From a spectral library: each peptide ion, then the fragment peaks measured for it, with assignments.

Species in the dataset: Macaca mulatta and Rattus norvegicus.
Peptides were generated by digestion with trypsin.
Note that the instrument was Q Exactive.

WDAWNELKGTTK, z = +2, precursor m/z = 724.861
102.055 (12) immonium E
104.053 (11)
110.071 (23)
120.081 (67)
129.102 (58) y1-H2O
130.065 (28)
130.086 (19) y1-NH3
132.080 (13)
136.075 (9)
141.102 (9)
147.112 (25) y1
159.076 (10)
159.091 (100) immonium W
169.097 (14)
175.119 (21)
183.149 (10)
185.165 (12)
187.107 (9)
201.123 (11)
211.143 (10)
213.086 (8)
213.159 (13)
217.132 (12)
248.160 (10) y2
265.092 (12)
272.171 (14)
277.117 (10)
285.085 (20)
298.175 (12)
302.113 (39) b2
348.128 (15)
366.140 (29)
373.150 (24) b3
381.222 (10)
406.228 (22) y4
499.296 (10)
528.250 (11)
534.209 (46)
534.320 (10) y5
552.218 (11)
568.349 (19)
574.307 (14) y10 2+
585.271 (40)
586.357 (34)
614.319 (9)
646.355 (11)
647.402 (10) y6
651.283 (14)
698.357 (45)
716.326 (11)
729.346 (12)
776.458 (11) y7
794.334 (10)
797.423 (63)
842.426 (9)
843.427 (9)
868.467 (28)
890.491 (42) y8
896.492 (47)
955.492 (16)
1076.563 (20) y9
1082.568 (15)
1147.605 (23) y10
1262.638 (11) y11
Probability correct: 99%